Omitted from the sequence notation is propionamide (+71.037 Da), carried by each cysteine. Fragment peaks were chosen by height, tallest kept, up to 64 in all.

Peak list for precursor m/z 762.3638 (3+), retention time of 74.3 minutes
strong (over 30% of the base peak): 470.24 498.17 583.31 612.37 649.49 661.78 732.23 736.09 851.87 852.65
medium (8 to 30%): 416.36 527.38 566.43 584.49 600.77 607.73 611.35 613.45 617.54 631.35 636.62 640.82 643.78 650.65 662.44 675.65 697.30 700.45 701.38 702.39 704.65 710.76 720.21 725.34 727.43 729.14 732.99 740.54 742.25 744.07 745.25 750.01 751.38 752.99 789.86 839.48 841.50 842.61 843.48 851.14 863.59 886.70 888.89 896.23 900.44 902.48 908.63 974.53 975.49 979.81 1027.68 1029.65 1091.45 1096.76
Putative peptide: NIELICQEN(+0.98)EGENDPVLQR
Match probability: 60%
Could also be: NIELICQ(+0.98)ENEGENDPVLQR 25%; NIELICQENEGEN(+0.98)DPVLQR 5%
Localization is not certain.
Protein: Microtubule-associated protein RP/EB family member 1 (MAPRE1, Q15691)
Residues: 223-241
Organism: Homo sapiens
Neutral mass: 2284.070 Da
Annotated peaks for the leading candidate:
416.36,y3
470.24,b4
583.31,b5
584.49,b5 iso1
612.37,y5
613.45,y5 iso1
649.49,b11-H2O++
727.43,y6
841.50,y7
851.87,y14++
908.63,y15++
1029.65,y17++

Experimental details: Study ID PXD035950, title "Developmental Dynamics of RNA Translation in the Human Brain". The origin of the sample is Homo sapiens. Recorded for this sample: material: neurons. Proteolysis was carried out with trypsin. Recorded with CID fragmentation (instrument: LTQ Orbitrap Velos). MS2 resolution: low (0.5 m/z tolerance).